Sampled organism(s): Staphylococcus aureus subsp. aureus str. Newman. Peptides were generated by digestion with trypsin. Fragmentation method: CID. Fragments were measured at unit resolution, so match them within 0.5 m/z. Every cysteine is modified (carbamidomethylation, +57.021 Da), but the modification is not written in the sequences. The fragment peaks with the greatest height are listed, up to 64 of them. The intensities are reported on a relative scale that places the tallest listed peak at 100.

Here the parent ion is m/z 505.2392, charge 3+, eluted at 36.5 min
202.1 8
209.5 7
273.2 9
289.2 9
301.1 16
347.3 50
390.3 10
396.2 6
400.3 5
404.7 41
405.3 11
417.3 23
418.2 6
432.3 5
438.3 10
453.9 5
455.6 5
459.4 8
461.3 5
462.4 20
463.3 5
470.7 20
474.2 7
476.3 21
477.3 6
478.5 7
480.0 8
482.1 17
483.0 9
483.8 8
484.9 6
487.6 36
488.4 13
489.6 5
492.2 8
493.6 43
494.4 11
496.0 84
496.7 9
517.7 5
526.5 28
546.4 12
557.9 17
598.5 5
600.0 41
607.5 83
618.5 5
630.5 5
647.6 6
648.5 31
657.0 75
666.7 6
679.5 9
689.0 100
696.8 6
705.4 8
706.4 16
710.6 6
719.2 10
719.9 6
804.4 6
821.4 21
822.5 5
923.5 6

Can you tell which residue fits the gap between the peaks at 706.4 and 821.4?
The interval measures 115.0 and matches aspartate (D), residue mass 115.0.

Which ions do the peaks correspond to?
y2 (289.2); y3 (417.3); y4 (546.4); y5^2+ (347.3); y6^2+ (404.7); y7 (923.5); y7^2+ (462.4); y8^2+ (526.5); y9^2+ (600.0); y10^2+ (657.0); y10^3+ (438.3); b2 (202.1); b6 (706.4); b7 (821.4); y3 13C (418.2); b7 13C (822.5)

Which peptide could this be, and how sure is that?
SNNFKDDFEKNR
Estimated probability: 99%

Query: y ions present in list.
y2, y3, y4, y5, y6, y7, y8, y9 and y10.

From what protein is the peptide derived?
Elastin-binding protein EbpS (ebpS, A6QH29), residues 2 to 13.

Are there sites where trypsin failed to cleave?
Yes; the enzyme missed 2, after K5 and K10.